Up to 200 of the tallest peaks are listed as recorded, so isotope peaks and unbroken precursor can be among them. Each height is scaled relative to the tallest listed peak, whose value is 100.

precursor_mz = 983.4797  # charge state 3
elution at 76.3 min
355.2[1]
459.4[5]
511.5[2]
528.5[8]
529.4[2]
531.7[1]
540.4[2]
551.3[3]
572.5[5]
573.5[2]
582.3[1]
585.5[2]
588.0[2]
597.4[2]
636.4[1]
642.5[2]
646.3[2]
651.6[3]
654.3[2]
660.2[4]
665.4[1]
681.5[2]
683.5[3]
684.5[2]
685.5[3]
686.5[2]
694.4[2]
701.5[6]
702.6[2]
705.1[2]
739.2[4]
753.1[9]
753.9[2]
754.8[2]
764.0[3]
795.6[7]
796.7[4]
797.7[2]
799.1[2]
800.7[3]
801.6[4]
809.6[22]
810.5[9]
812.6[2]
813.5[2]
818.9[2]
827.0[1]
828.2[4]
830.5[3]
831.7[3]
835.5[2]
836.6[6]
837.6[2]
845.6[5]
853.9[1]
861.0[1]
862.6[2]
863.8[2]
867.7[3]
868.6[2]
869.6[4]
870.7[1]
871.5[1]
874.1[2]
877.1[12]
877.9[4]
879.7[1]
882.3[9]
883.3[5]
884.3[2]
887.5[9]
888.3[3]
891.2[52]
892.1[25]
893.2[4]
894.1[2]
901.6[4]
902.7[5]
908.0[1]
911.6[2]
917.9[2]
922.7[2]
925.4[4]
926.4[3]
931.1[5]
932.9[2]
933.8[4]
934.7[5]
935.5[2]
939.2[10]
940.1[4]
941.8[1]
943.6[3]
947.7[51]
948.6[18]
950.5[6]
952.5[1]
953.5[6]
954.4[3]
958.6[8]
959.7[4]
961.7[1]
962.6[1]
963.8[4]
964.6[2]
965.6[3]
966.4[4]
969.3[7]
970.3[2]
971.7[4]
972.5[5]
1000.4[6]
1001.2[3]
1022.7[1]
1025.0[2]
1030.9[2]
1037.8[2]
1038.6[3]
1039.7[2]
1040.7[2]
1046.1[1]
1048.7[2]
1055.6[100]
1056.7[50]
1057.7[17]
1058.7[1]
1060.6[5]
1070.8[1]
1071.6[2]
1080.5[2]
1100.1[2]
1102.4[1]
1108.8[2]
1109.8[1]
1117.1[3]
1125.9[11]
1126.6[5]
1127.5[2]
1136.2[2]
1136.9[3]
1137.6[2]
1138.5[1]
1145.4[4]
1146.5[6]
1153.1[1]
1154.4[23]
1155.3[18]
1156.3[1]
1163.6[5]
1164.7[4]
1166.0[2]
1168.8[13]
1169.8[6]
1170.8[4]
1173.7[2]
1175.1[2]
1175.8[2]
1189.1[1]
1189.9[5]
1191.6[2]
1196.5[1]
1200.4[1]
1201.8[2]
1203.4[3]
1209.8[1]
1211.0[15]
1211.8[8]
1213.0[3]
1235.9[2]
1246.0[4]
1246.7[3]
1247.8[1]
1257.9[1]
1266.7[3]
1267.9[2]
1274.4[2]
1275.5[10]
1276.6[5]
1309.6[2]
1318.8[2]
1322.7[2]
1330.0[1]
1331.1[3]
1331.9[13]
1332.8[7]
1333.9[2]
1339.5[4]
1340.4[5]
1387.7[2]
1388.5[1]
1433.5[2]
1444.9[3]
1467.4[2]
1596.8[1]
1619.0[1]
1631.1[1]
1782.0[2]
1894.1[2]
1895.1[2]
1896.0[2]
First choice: not identified

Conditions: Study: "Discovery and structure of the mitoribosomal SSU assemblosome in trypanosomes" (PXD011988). The sample originates from Trypanosoma brucei brucei TREU927. Recorded for this sample: strain: TREU927; material: affinity-purified mitoribosomal small subunit assembly intermediate. The sample was digested using trypsin. What were the spectra measured on? LTQ Orbitrap Elite. The fragment scans are low resolution (about ±0.5 m/z).